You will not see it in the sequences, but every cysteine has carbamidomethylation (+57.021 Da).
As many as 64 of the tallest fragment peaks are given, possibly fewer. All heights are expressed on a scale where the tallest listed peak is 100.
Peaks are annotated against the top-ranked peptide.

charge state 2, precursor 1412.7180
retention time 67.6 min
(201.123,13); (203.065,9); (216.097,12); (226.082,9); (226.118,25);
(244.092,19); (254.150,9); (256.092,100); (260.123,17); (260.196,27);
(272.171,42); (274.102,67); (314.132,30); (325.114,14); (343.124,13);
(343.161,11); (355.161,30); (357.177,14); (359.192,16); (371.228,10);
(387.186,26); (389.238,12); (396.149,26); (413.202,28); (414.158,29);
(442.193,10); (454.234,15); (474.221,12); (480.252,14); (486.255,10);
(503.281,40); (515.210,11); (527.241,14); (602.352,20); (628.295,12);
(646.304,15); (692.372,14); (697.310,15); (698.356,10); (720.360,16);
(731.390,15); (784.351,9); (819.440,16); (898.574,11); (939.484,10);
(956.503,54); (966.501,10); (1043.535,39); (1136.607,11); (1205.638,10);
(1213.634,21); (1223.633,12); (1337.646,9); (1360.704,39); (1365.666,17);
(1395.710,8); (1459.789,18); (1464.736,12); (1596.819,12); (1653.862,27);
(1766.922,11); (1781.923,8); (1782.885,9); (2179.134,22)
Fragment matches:
y2 260.196
y3 389.238
y4 503.281
y5 602.352
y6 731.390
y8 956.503
y9 1043.535
y11 1213.634
y12 1360.704
y13 1459.789
y14 1596.819
y15 1653.862
y16 1766.922
y20 2179.134
b2 203.065
b3 274.102
b4 387.186
b5 474.221
b7 646.304
b14 1365.666
b15 1464.736
b18 1781.923
y3-18 371.228
y4-17 486.255
y8-17 939.484
b3-18 256.092
b6-18 527.241
b7-18 628.295
a4 359.192
int. IS 201.123
int. NE-28 216.097
int. NE-18 226.082
int. PQ 226.118
int. NE 244.092
int. SAT 260.123
int. P[+15.9949]AE 314.132
int. EVN 343.161
int. PQE 355.161
int. QEV 357.177
int. P[+15.9949]AEV 413.202
int. SPQE 442.193
int. PQEVNE 697.310
Interpretation: DSAISATP[+15.9949]AEVLGHVFGLSPQEVNELK
P(correct): 70%

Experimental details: Proteins were subjected to digestion with trypsin. Spectra were acquired by HCD fragmentation.